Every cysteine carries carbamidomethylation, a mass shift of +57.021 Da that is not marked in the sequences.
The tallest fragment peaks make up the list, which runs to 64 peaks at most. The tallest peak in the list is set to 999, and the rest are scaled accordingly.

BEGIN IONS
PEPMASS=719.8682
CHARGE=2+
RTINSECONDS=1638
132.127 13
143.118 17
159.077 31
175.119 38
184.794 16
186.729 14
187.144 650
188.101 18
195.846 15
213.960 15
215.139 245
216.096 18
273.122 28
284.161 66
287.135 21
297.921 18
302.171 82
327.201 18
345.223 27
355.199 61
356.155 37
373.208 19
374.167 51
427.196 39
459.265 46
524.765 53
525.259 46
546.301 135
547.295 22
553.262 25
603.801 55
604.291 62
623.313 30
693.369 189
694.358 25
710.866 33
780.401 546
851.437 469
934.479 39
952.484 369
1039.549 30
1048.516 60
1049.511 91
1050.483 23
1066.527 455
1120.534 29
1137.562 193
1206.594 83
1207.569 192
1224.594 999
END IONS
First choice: TISANTASFSNGLR - 0.99
Modifications: none; Formula: C60H99N19O22; Explained intensity: 92%; Bonds covered: 11 of 13; From protein: Uncharacterized protein (FEAC_30370, A0A0D8FPM5); Residues: 627-640; Measured neutral mass: 1437.722 Da; Cleavage: one end was not made by the enzyme
Peak labels:
* 1224.59 = y12
* 187.14 = a2
* 780.40 = y7
* 851.44 = y8
* 1066.53 = y10
* 952.48 = y9
* 215.14 = b2
* 1137.56 = y11
* 1207.57 = y12-NH3
* 693.37 = y6
* 546.30 = y5
* 1206.59 = y12-H2O
* 302.17 = b3
* 284.16 = b3-H2O
* 604.29 = y12-NH3^2+
* 355.20 = b4-H2O
* 1048.52 = y10-H2O
* 603.80 = y12-H2O^2+
* 524.77 = y10-H2O^2+
* 374.17 = int SANT
* 525.26 = y10-NH3^2+
* 459.27 = y4
* 934.48 = y9-H2O
* 175.12 = y1
* 710.87 = parent-H2O^2+
* 159.08 = int SA
* 1120.53 = y11-NH3
* 345.22 = y3
* 287.14 = int ANT
* 373.21 = b4
* 216.10 = int NT
* 188.10 = int NT-CO

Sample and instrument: Biological source: Ferrimicrobium acidiphilum DSM 19497. Digestion protease: trypsin. Note that the data were acquired on Orbitrap Fusion with HCD fragmentation.